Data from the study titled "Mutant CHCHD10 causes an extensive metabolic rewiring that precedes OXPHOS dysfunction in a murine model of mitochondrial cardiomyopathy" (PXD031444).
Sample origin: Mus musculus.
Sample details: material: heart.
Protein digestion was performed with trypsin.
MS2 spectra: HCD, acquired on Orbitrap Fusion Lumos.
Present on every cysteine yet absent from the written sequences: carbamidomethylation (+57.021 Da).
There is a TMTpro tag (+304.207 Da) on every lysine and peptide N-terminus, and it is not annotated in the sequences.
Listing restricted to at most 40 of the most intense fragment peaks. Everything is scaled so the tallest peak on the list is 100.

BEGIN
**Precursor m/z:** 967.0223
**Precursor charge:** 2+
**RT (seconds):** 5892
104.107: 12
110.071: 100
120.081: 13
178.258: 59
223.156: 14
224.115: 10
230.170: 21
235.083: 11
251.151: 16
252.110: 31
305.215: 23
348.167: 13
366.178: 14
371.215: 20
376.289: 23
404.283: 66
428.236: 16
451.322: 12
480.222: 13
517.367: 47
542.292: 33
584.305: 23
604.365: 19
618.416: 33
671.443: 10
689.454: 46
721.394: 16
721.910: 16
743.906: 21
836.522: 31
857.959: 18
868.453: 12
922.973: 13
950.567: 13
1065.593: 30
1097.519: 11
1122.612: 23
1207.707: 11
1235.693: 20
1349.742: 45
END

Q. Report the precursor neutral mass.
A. Result 1932.030 Da; calc: (m/z − 1.00728) × 2.

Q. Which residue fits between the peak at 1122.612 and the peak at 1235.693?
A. Subtraction gives 113.081, which matches the residue mass of leucine or isoleucine (L/I) (113.084).

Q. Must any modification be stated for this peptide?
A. No, nothing to report.

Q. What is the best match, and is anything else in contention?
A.
1) VITAFNDGLNHLDSL, 0.99

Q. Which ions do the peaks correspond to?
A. 110.071: imm. H, 404.283: b1, 517.367: b2, 689.454: b4, 1349.742: b10, 618.416: b3, 252.110: internal NH, 836.522: b5, 1065.593: b7, 584.305: y5, 1122.612: b8, 305.215: whole tag, 376.289: a1, 743.906: b11(2+), 1235.693: b9, 857.959: b13(2+), 251.151: internal HL, 223.156: internal HL-CO, 366.178: internal HLD, 120.081: imm. F, 950.567: b6, 480.222: internal NHLD, 868.453: y8, 1097.519: y10, 1207.707: a9, 224.115: internal NH-CO, 671.443: b4-H2O